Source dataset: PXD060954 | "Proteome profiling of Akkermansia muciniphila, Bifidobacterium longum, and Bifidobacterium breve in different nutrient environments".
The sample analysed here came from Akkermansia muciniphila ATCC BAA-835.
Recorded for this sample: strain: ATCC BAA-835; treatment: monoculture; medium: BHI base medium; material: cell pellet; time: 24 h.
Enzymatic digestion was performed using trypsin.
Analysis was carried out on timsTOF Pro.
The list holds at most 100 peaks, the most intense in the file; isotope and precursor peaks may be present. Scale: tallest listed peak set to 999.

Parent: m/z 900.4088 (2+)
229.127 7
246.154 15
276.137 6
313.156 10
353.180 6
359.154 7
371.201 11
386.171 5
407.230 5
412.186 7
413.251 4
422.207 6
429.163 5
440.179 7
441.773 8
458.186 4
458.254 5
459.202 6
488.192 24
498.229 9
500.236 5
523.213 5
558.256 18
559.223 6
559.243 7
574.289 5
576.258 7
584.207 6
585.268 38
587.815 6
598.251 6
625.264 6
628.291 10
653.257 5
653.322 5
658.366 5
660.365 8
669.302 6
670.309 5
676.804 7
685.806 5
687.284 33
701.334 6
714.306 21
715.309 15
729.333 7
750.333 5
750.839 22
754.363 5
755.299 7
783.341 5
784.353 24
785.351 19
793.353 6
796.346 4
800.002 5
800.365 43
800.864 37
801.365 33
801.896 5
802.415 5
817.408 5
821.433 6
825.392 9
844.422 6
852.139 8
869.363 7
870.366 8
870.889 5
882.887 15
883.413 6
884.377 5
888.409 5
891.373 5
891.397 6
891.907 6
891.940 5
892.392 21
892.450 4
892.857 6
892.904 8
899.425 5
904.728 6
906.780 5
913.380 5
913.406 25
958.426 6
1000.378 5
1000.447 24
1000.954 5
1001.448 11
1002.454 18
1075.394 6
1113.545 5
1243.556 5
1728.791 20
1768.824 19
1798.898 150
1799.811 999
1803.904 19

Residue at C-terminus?
R, that is, arginine.

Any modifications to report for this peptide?
No, nothing to report.

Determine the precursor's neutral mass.
Take the m/z, subtract 1.00728, multiply what remains by 2, and you get 1798.803 Da.

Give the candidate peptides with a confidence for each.
  AQTEQEISQAESHDAR: almost certain, 99%

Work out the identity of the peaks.
246.154 is y2, 498.229 is y4, 585.268 is y5, 714.306 is y6, 913.406 is y8, 1000.447 is y9, 685.806 is y12++, 750.333 is y13++, 1728.791 is y15, 558.256 is b5, 687.284 is b6, 800.365 is b7, 229.127 is y2-NH3, 676.804 is y12-H2O++, 412.186 is b4-H2O, 783.341 is b7-NH3, 870.366 is b8-NH3, 891.397 is p-H2O++, 715.309 is y6 13C, 801.365 is b7 13C, 1001.448 is y9 13C

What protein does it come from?
Lipoprotein (Amuc_1486, B2UL35), residues 59 to 74.